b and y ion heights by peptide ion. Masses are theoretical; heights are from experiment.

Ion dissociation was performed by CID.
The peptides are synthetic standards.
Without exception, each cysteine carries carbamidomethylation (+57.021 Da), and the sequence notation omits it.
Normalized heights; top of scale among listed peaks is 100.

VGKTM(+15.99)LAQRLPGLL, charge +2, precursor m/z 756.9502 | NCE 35
245.186|1.7 = y2
285.192|1.7 = b3
302.207|0.6 = y3
359.202|0.1 = b7²⁺
386.240|2.5 = b4
399.260|46.1 = y4
423.231|0.2 = b8²⁺
434.274|0.4 = y8²⁺
501.282|3.5 = b9²⁺
512.344|6.2 = y5
533.275|3.3 = b5
557.824|7.5 = b10²⁺
564.334|0.6 = y10²⁺
606.350|9.8 = b11²⁺
634.861|9.9 = b12²⁺
646.359|7.0 = b6
668.445|18.5 = y6
678.905|10.0 = y12²⁺
691.403|100.0 = b13²⁺
707.416|4.1 = y13²⁺
717.396|7.6 = b7
796.504|10.8 = y7
845.455|9.9 = b8
867.541|16.7 = y8
980.625|8.6 = y9
1001.556|9.5 = b9
1114.640|97.8 = b10
1127.661|5.6 = y10
1211.693|0.9 = b11
1228.708|8.9 = y11
1268.714|0.3 = b12
1356.803|0.1 = y12
1381.798|0.1 = b13
1413.825|0.1 = y13

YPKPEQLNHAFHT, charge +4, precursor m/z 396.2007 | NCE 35
120.066|0.4 = y1
129.066|2.5 = y2²⁺
195.113|0.1 = b3²⁺
204.768|0.1 = y5³⁺
238.119|0.2 = y4²⁺
257.124|0.4 = y2
261.123|0.5 = b2
280.477|0.1 = y7³⁺
306.648|0.4 = y5²⁺
308.160|0.5 = b5²⁺
323.163|0.3 = y8³⁺
363.670|2.0 = y6²⁺
369.858|6.5 = b9³⁺
372.190|1.1 = b6²⁺
389.218|0.4 = b3
404.193|1.1 = y3
420.212|2.9 = y7²⁺
428.732|0.2 = b7²⁺
441.226|7.1 = y11³⁺
442.559|0.5 = b11³⁺
473.577|100.0 = y12³⁺
475.230|4.4 = y4
484.241|1.7 = y8²⁺
485.753|0.6 = b8²⁺
486.271|0.3 = b4
488.246|5.3 = b12³⁺
548.762|0.2 = y9²⁺
554.283|3.1 = b9²⁺
597.289|24.1 = y10²⁺
612.289|0.3 = y5
615.314|0.2 = b5
661.336|0.5 = y11²⁺
663.336|0.9 = b11²⁺
726.332|0.2 = y6
743.372|0.1 = b6
839.416|0.1 = y7
856.456|0.1 = b7
967.474|0.1 = y8
970.499|0.1 = b8

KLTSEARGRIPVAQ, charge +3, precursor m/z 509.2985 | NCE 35
147.076|1.1 = y1
172.121|0.1 = b3²⁺
218.114|1.6 = y2
242.186|1.7 = b2
280.158|0.2 = b5²⁺
315.676|0.2 = b6²⁺
317.182|0.1 = y3
342.214|0.2 = y6²⁺
343.234|0.5 = b3
370.724|0.3 = y7²⁺
393.727|0.7 = b7²⁺
414.235|1.9 = y4
422.238|0.9 = b8²⁺
430.266|0.5 = b4
448.775|0.9 = y8²⁺
484.293|61.9 = y9²⁺
500.288|5.3 = b9²⁺
527.319|0.7 = y5
548.815|1.6 = y10²⁺
556.830|0.7 = b10²⁺
559.309|9.5 = b5
592.331|8.9 = y11²⁺
605.357|0.5 = b11²⁺
630.346|0.5 = b6
642.855|74.3 = y12²⁺
654.891|3.7 = b12²⁺
690.410|33.8 = b13²⁺
699.397|100.0 = y13²⁺
740.441|1.2 = y7
786.447|0.1 = b7
843.468|0.1 = b8
896.542|0.1 = y8
967.580|0.2 = y9
999.569|0.1 = b9
1096.622|0.1 = y10

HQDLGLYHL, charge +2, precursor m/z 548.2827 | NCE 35
266.125|13.2 = b2
269.161|25.5 = y2
273.158|2.2 = y4²⁺
276.132|0.1 = b5²⁺
358.211|0.4 = y6²⁺
381.152|10.9 = b3
414.206|2.8 = b7²⁺
432.224|12.3 = y3
479.753|3.9 = y8²⁺
482.735|100.0 = b8²⁺
494.236|5.8 = b4
551.257|0.4 = b5
602.330|9.3 = y5
664.341|16.2 = b6
715.414|15.5 = y6
827.405|72.8 = b7
830.441|32.6 = y7
958.499|16.3 = y8
964.464|1.7 = b8

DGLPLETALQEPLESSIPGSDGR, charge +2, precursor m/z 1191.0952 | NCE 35
347.167|0.8 = y3
383.193|0.1 = b4
434.199|0.6 = y4
491.221|0.8 = y5
496.277|0.8 = b5
559.278|0.1 = y11²⁺
588.274|100.0 = y6
625.319|2.7 = b6
672.326|0.4 = y13²⁺
701.358|5.2 = y7
726.367|2.0 = b7
736.355|0.3 = y14²⁺
788.390|5.6 = y8
797.404|4.3 = b8
828.415|0.7 = y16²⁺
875.422|18.5 = y9
910.488|9.0 = b9
943.461|0.5 = y18²⁺
1004.464|7.3 = y10
1038.547|12.0 = b10
1048.529|21.5 = y20²⁺
1105.071|0.8 = y21²⁺
1117.548|1.4 = y11
1133.582|7.0 = y22²⁺
1167.589|32.4 = b11
1214.601|54.9 = y12
1264.642|0.5 = b12
1343.644|30.7 = y13
1377.726|3.8 = b13
1471.702|11.0 = y14
1506.769|10.9 = b14
1584.786|10.6 = y15
1593.801|4.8 = b15
1655.823|4.0 = y16
1680.833|2.1 = b16
1756.871|5.1 = y17
1793.917|33.4 = b17
1885.914|1.3 = y18
1890.969|0.9 = b18
1947.991|0.4 = b19
1998.998|0.2 = y19

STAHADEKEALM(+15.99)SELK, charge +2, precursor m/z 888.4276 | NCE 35
260.124|6.1 = b3
260.197|6.1 = y2
389.239|3.4 = y3
397.183|18.3 = b4
420.696|2.0 = b8²⁺
468.220|25.2 = b5
476.271|19.6 = y4
485.217|2.1 = b9²⁺
577.278|2.3 = b11²⁺
583.247|56.5 = b6
597.308|3.3 = y10²⁺
623.307|31.7 = y5
650.796|8.4 = b12²⁺
654.821|5.6 = y11²⁺
690.340|8.8 = y12²⁺
694.312|19.2 = b13²⁺
712.290|47.0 = b7
736.391|26.4 = y6
758.833|100.0 = b14²⁺
758.869|100.0 = y13²⁺
794.388|54.3 = y14²⁺
807.428|42.8 = y7
815.375|59.6 = b15²⁺
840.385|39.3 = b8
936.471|32.5 = y8
969.427|13.8 = b9
1040.464|26.1 = b10
1064.566|40.9 = y9
1153.548|47.1 = b11
1193.608|74.6 = y10
1300.584|25.5 = b12
1308.635|51.1 = y11
1379.672|48.7 = y12
1387.616|6.1 = b13
1516.658|30.5 = b14
1516.731|30.5 = y13
1587.768|0.8 = y14
1629.742|3.3 = b15

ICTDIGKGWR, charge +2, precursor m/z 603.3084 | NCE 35
175.119|1.8 = y1
274.122|22.2 = b2
302.172|0.7 = y5²⁺
358.714|8.5 = y6²⁺
361.198|3.8 = y2
375.170|3.3 = b3
416.227|2.6 = y7²⁺
418.220|32.1 = y3
423.213|0.1 = b8²⁺
466.751|21.3 = y8²⁺
490.197|31.0 = b4
516.253|1.0 = b9²⁺
546.766|91.5 = y9²⁺
603.281|0.1 = b5
603.336|0.1 = y5
660.302|2.9 = b6
716.420|52.5 = y6
788.397|3.4 = b7
831.447|28.0 = y7
845.419|2.0 = b8
932.495|100.0 = y8
1031.498|5.2 = b9
1092.526|5.5 = y9

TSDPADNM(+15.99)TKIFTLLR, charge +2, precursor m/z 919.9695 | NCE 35
288.203|0.6 = y2
304.114|0.2 = b3
401.167|1.3 = b4
401.287|1.3 = y3
472.204|1.1 = b5
496.319|0.4 = y8²⁺
502.335|2.8 = y4
539.229|0.5 = b10²⁺
587.231|3.6 = b6
595.772|1.2 = b11²⁺
626.858|8.8 = y10²⁺
649.403|7.5 = y5
669.306|1.2 = b12²⁺
684.371|3.9 = y11²⁺
701.274|1.7 = b7
719.830|2.0 = b13²⁺
719.890|2.0 = y12²⁺
762.487|7.0 = y6
768.416|100.0 = y13²⁺
776.372|2.6 = b14²⁺
825.930|7.0 = y14²⁺
848.309|2.6 = b8
869.446|3.9 = y15²⁺
890.582|5.7 = y7
949.357|1.0 = b9
991.630|3.8 = y8
1077.452|1.6 = b10
1138.665|2.1 = y9
1190.536|2.7 = b11
1252.708|7.5 = y10
1337.604|2.2 = b12
1367.735|1.9 = y11
1438.652|1.1 = b13
1438.772|1.1 = y12
1535.825|0.4 = y13
1551.736|0.6 = b14
1650.852|0.2 = y14
1664.820|1.2 = b15

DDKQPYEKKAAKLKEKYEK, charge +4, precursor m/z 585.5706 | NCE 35
180.082|0.2 = b3²⁺
189.776|0.1 = y4³⁺
220.113|0.1 = y3²⁺
231.061|2.7 = b2
244.111|4.8 = b4²⁺
275.489|0.6 = y6³⁺
276.155|1.9 = y2
284.160|0.5 = y4²⁺
313.183|1.0 = y7³⁺
335.494|0.2 = b8³⁺
348.682|0.6 = y5²⁺
355.882|0.7 = y8³⁺
359.156|8.3 = b3
374.169|1.2 = b6²⁺
378.193|0.4 = b9³⁺
379.561|0.5 = y9³⁺
403.240|3.4 = y10³⁺
412.729|4.9 = y6²⁺
425.551|1.0 = b11³⁺
438.690|0.8 = b7²⁺
439.219|5.5 = y3
445.938|9.3 = y11³⁺
468.249|8.1 = b12³⁺
469.271|28.1 = y7²⁺
487.215|21.2 = b4
488.636|57.1 = y12³⁺
502.738|2.9 = b8²⁺
533.319|3.6 = y8²⁺
566.785|6.8 = b9²⁺
567.314|19.7 = y4
586.005|0.6 = y14³⁺
591.656|2.1 = b15³⁺
602.304|3.4 = b10²⁺
604.356|16.9 = y10²⁺
618.356|44.9 = y15³⁺
634.355|12.0 = b16³⁺
637.822|5.2 = b11²⁺
668.403|22.8 = y11²⁺
688.709|7.6 = b17³⁺
696.356|19.7 = y5
701.870|9.2 = b12²⁺
731.723|100.0 = b18³⁺
747.331|4.3 = b6
758.412|6.2 = b13²⁺
796.972|13.9 = y13²⁺
822.459|2.9 = b14²⁺
824.451|8.0 = y6
876.373|12.3 = b7
878.504|7.6 = y14²⁺
886.981|0.8 = b15²⁺
927.030|12.9 = y15²⁺
937.535|6.4 = y7
951.028|2.9 = b16²⁺
1004.468|3.9 = b8
1032.560|0.4 = b17²⁺
1055.107|0.1 = y17²⁺
1065.630|0.4 = y8
1112.620|0.1 = y18²⁺
1132.563|0.2 = b9
1136.667|0.4 = y9
1203.600|0.2 = b10
1207.704|1.1 = y10
1274.638|0.2 = b11
1335.799|0.1 = y11
1592.937|0.1 = y13

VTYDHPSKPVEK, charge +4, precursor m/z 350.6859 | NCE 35
147.113|0.8 = y1
188.116|0.1 = y3²⁺
201.123|8.7 = b2
236.642|6.9 = y4²⁺
262.157|7.2 = y7³⁺
276.155|0.3 = y2
300.689|0.3 = y5²⁺
307.843|1.9 = y8³⁺
308.640|2.3 = b5²⁺
344.205|0.3 = y6²⁺
357.166|0.1 = b6²⁺
375.224|0.3 = y3
375.529|0.3 = b10³⁺
392.732|7.4 = y7²⁺
400.540|100.0 = y10³⁺
400.682|100.0 = b7²⁺
418.544|5.3 = b11³⁺
434.223|95.8 = y11³⁺
461.261|4.7 = y8²⁺
464.730|0.2 = b8²⁺
472.277|2.0 = y4
479.214|0.6 = b4
513.256|0.2 = b9²⁺
518.775|11.4 = y9²⁺
600.306|2.5 = y10²⁺
600.372|2.5 = y5
616.273|0.5 = b5
627.312|0.1 = b11²⁺
687.404|0.1 = y6
713.325|0.1 = b6
784.456|0.3 = y7

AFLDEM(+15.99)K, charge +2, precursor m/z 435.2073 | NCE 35
147.113|0.4 = y1
219.113|32.9 = b2
294.148|1.8 = y2
326.155|4.3 = y5²⁺
332.197|7.2 = b3
399.689|8.2 = y6²⁺
423.191|3.1 = y3
447.224|1.4 = b4
538.218|27.4 = y4
576.266|0.9 = b5
651.302|100.0 = y5
723.302|1.0 = b6
798.370|1.5 = y6

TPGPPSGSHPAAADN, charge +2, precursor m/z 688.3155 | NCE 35
248.088|4.8 = y2
256.129|1.4 = b3
319.125|5.0 = y3
353.182|1.8 = b4
390.162|5.9 = y4
391.675|1.1 = y8²⁺
458.220|1.7 = b10²⁺
461.199|0.6 = y5
493.738|9.9 = b11²⁺
512.228|0.5 = y11²⁺
529.257|15.1 = b12²⁺
537.267|3.9 = b6
558.252|55.5 = y6
560.755|18.5 = y12²⁺
564.775|27.9 = b13²⁺
589.265|51.0 = y13²⁺
594.288|2.4 = b7
622.289|100.0 = b14²⁺
637.792|5.7 = y14²⁺
681.320|15.8 = b8
782.343|7.7 = y8
818.379|32.0 = b9
926.396|3.0 = y10
986.469|6.9 = b11
1023.449|5.6 = y11
1120.502|1.8 = y12
1128.543|0.8 = b13
1177.523|2.5 = y13

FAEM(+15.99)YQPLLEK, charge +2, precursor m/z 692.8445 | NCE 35
219.113|3.8 = b2
276.155|8.0 = y2
348.155|7.1 = b3
364.221|0.1 = y6²⁺
389.239|11.0 = y3
445.753|0.7 = y7²⁺
495.191|8.6 = b4
502.324|2.3 = y4
519.270|3.1 = y8²⁺
583.792|19.8 = y9²⁺
599.376|100.0 = y5
619.310|7.5 = y10²⁺
658.254|11.2 = b5
727.435|19.0 = y6
786.313|27.1 = b6
883.365|0.9 = b7
890.498|33.4 = y7
996.450|8.2 = b8
1037.534|19.2 = y8
1109.534|13.7 = b9
1166.576|9.3 = y9
1237.613|1.4 = y10
1238.576|7.6 = b10

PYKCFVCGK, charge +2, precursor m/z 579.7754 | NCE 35
204.134|5.4 = y2
261.123|21.7 = b2
275.128|1.7 = b4²⁺
364.165|24.5 = y3
389.218|13.2 = b3
398.197|1.1 = b6²⁺
449.717|41.8 = y7²⁺
463.233|13.2 = y4
478.212|1.3 = b7²⁺
506.723|5.0 = b8²⁺
531.249|52.1 = y8²⁺
549.249|16.8 = b4
610.302|23.7 = y5
696.317|6.4 = b5
770.332|100.0 = y6
795.386|23.9 = b6
898.427|81.4 = y7
955.416|13.5 = b7
1012.438|7.7 = b8
1061.491|12.0 = y8